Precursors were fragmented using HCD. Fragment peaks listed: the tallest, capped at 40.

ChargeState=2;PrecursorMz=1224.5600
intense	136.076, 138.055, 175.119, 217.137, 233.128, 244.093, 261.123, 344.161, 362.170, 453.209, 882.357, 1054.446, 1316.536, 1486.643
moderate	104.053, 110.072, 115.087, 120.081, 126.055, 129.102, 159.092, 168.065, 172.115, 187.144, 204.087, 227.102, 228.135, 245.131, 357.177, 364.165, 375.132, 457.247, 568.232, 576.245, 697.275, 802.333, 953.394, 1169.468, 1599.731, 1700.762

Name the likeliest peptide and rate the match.
#1 MIGGEPYTLGLFDTAGQEDYDR | 99%

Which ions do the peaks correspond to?
- immonium M, 104.05
- immonium F, 120.08
- immonium Y, 136.08
- y1, 175.12
- a2, 217.14
- int(EP), 227.10
- int(IGG), 228.14
- int(PY-CO), 233.13
- int(GGE), 244.09
- b2, 245.13
- int(PY), 261.12
- int(PYT-H2O), 344.16
- int(IGGE), 357.18
- int(PYT), 362.17
- y3, 453.21
- y4, 568.23
- y5, 697.28
- y7, 882.36
- y8, 953.39
- y9, 1054.45
- y10, 1169.47
- y11, 1316.54
- y13, 1486.64
- y14, 1599.73
- y15, 1700.76

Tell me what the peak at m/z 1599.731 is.
What appears at m/z 1599.731 is y14, namely the last 14 residues (LGLFDTAGQEDYDR), charge 1+.

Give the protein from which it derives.
Cell division control protein 42 homolog (CDC42, P60953), residues 45 to 66.

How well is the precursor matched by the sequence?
+4.2 ppm, based on a calculated m/z of 1224.5548.

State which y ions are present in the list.
y1, y3, y4, y5, y7, y8, y9, y10, y11, y13, y14 and y15.